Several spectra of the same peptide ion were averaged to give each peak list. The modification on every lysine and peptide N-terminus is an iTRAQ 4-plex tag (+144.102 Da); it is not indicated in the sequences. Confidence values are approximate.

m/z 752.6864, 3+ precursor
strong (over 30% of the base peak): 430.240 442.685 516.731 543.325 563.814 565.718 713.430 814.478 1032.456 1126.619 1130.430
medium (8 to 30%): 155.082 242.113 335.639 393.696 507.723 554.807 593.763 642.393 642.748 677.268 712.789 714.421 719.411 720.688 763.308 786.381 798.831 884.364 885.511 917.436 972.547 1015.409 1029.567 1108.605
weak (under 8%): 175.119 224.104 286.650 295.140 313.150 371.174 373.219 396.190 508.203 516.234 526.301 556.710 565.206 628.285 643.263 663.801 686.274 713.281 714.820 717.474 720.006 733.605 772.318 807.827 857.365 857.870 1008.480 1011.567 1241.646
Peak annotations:
* 175.12 = y1+ +R
* 373.22 = y3+ +PT
* 430.24 = y4+ +G
* 543.33 = y5+ +L
* 642.39 = y6+ +V
* 713.43 = y7+ +A
* 814.48 = y8+ +T
* 885.51 = y9+ +A
* 972.55 = y10+ +S
* 1029.57 = y11+ +G
* 1126.62 = y12+ +P
* 563.81 = y12++
* 1241.65 = y13+ +D
* 335.64 = b4++
* 884.36 = b6+ +VD
* 442.69 = b6++
* 1015.41 = b7+ +M
* 508.20 = b7++
* 1130.43 = b8+ +D
* 565.72 = b8++
* 686.27 = b11++ +PGS
* 772.32 = b13++ +AT
* 807.83 = b14++ +A
* 857.37 = b15++ +V
* 526.30 = y5-NH3+
* 1108.61 = y12-H2O+
* 554.81 = y12-H2O++
* 286.65 = b4-H3PO4++
* 786.38 = b6-H3PO4+
* 393.70 = b6-H3PO4++
* 1032.46 = b8-H3PO4+
* 516.73 = b8-H3PO4++
* 556.71 = b8-H2O++
* 593.76 = b10-H3PO4++
* 677.27 = b11-H2O++
* 712.79 = b12-H2O++
* 713.28 = b12-NH3++
* 763.31 = b13-H2O++
* 798.83 = b14-H2O++
* 155.08 = PG internal
* 224.10 = PGS-H2O internal
* 242.11 = PGS internal
* 313.15 = PGSA internal
* 714.42 = y7+ 13C
* 857.87 = b15++ 13C
Potential peptides:
1. SRS[Phospho]DVDMDPGSATAVLGPTR, probability 50%
2. S[Phospho]RSDVDMDPGSATAVLGPTR, probability 45%
The fragments leave the site open.

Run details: Taxonomy: Mus musculus. Tandem mass spectra were obtained by HCD.